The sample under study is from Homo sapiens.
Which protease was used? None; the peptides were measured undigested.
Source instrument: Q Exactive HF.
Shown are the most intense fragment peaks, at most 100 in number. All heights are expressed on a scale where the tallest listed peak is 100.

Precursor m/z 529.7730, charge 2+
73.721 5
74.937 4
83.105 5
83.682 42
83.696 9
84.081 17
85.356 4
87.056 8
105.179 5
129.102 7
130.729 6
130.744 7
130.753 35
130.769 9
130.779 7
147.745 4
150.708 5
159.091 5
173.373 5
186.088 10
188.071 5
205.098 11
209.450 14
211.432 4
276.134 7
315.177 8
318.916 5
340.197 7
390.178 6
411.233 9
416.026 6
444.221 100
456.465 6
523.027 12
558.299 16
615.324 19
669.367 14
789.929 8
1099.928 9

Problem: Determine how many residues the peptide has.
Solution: Length: 9 residues.

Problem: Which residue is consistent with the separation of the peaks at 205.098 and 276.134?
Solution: The gap amounts to 71.036; the matching residue is alanine (A) at residue mass 71.037.

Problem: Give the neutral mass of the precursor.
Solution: Neutral mass: 1057.531 Da; formula: (m/z − 1.00728) × 2.

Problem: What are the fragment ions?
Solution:
mz,ion
205.098,y1
276.134,y2
390.178,y3
615.324,y5
444.221,b4
669.367,b6
340.197,internal PKN
411.233,internal PKNA
84.081,immonium K-NH3
87.056,immonium N
159.091,immonium W

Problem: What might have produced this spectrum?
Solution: RTADPKNAW
Confidence in the match: very strong

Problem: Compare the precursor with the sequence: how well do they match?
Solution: The calculated m/z equals 529.7725; accordingly, the error equals +0.9 ppm.

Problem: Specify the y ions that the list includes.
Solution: y1, y2, y3 and y5.

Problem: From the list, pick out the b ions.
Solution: b4 and b6.